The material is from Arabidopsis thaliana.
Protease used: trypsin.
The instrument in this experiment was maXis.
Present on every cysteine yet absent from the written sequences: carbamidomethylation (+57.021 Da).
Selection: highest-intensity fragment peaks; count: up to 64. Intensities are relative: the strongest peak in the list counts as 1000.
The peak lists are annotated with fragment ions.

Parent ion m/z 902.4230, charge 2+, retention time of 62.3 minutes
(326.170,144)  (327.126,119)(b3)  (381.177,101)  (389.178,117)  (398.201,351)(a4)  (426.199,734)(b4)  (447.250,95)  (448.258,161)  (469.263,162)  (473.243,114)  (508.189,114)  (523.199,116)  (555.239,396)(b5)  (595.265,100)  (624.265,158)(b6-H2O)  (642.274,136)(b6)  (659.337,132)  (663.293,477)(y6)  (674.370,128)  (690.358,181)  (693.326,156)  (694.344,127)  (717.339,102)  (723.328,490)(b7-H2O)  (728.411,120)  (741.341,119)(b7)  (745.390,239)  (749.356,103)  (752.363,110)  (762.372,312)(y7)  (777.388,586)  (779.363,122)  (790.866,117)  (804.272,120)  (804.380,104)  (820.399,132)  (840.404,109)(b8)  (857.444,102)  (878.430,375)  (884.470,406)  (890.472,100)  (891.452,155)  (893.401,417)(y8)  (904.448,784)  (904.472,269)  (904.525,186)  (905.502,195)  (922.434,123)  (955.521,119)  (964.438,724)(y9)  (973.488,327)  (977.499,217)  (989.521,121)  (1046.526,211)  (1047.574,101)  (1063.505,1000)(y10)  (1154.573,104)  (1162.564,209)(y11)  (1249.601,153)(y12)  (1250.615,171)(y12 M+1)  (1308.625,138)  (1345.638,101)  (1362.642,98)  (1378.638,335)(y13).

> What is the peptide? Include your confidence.
[Gln->pyro-Glu]-QTNVESVVAMVDDNTAK 0.99

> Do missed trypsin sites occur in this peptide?
No missed cleavages.

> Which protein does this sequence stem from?
Kinetochore protein NUF2 homolog (NUF2, Q8RXJ0), residues 384 to 400.